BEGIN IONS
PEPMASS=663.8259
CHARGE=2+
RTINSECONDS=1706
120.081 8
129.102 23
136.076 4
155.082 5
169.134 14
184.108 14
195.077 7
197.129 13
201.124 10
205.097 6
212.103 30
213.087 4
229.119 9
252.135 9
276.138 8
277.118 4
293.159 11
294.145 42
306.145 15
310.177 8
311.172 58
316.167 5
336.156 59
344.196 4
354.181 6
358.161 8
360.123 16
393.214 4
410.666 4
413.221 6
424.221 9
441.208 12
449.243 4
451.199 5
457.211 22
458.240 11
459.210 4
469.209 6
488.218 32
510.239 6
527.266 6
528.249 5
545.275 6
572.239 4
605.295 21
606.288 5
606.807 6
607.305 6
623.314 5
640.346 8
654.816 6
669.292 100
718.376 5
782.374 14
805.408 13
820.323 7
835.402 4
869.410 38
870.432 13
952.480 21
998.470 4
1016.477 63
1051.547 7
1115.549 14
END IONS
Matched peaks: 310.177 -> y2, 457.211 -> y3, 572.239 -> y4, 669.292 -> y5, 782.374 -> y6, 869.410 -> y7, 1016.477 -> y8, 1115.549 -> y9, 606.807 -> y10^2+, 212.103 -> b2, 311.172 -> b3, 458.240 -> b4, 545.275 -> b5, 870.432 -> b8, 393.214 -> y3-CH4SO, 605.295 -> y5-CH4SO, 718.376 -> y6-CH4SO, 805.408 -> y7-CH4SO, 952.480 -> y8-CH4SO, 998.470 -> y8-H2O, 1051.547 -> y9-CH4SO, 195.077 -> b2-NH3, 293.159 -> b3-H2O, 294.145 -> b3-NH3, 527.266 -> b5-H2O, 528.249 -> b5-NH3, 640.346 -> b6-H2O, 184.108 -> a2, 654.816 -> prec-H2O^2+, 169.134 -> int(PV-CO), 197.129 -> int(PV), 201.124 -> int(SL), 213.087 -> int(PD), 276.138 -> int(M(+15.99)K), 344.196 -> int(PVF), 360.123 -> int(PDM(+15.99)), 488.218 -> int(PDM(+15.99)K), 120.081 -> imm F, 136.076 -> imm Y, 607.305 -> y10^2+ isotope
Plausible peptides:
#1 NPVFSLPDM(+15.99)KY (prob. 0.99)
PTMs: oxidation on M9
Chemical formula: C61H91N13O18S
Monoisotopic mass: 1325.6326 Da
Error: +3.5 ppm
Backbone bonds with an ion: 9 of 10
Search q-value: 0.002
Protein match: sulfate adenylyltransferase (SAMN02745219_03055, A0A1M6L4S9)
Location: 410-420
Observed mass: 1325.637 Da
Stretches of unproven order: K10-Y11

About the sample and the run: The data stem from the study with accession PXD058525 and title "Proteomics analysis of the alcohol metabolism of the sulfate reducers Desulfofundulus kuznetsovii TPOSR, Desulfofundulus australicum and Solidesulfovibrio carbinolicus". The sample: organism: Desulfofundulus kuznetsovii; strain: TPOSR; material: cells; genotype: wild type; treatment: electron donor: lactate (control); dose: 20 mM; time: mid-exponential phase; setting: 55 °C. Digestion: trypsin. Run on Orbitrap Exploris 480, fragmented with HCD.